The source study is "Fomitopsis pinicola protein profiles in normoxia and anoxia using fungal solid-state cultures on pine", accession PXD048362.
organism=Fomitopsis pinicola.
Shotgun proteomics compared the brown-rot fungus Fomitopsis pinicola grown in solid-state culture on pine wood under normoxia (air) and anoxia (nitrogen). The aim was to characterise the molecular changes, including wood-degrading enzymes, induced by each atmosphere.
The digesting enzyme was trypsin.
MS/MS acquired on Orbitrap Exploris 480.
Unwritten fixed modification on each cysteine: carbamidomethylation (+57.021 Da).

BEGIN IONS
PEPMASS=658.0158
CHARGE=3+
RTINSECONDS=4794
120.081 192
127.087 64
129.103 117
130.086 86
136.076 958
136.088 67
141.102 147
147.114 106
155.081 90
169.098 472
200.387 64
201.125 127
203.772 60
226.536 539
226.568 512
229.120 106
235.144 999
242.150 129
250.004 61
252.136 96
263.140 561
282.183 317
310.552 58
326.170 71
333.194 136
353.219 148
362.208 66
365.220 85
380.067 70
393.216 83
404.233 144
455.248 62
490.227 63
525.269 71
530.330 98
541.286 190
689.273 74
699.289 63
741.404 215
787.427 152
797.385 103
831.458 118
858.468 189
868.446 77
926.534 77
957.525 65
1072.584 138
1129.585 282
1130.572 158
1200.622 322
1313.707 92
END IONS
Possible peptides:
1. YVVEPALAGDVAFVHAWK | 99%
Modified residues: none
Monoisotopic mass: 1971.0254 Da
Precursor error: +0.1 ppm
Backbone bonds with an ion: 13 of 17
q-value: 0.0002
Observed mass: 1971.026 Da
Residues whose order the peaks leave open: Y1-V2, P5-A6, G9-D10, F13-V14
Ion assignments:
120.081,immonium F
129.103,y1-H2O
130.086,y1-NH3
136.076,immonium Y
141.102,int. PA-CO
147.114,y1
169.098,int. PA
201.125,int. VE-CO
229.120,int. VE
235.144,a2
242.150,int. LAG
263.140,b2
282.183,int. PAL
326.170,int. VEP
333.194,y2
353.219,int. PALA
362.208,b3
404.233,y3
525.269,int. PALAGD
541.286,y4
741.404,y14++
787.427,y6
858.468,y7
957.525,y8
1129.585,y10
1200.622,y11
1313.707,y12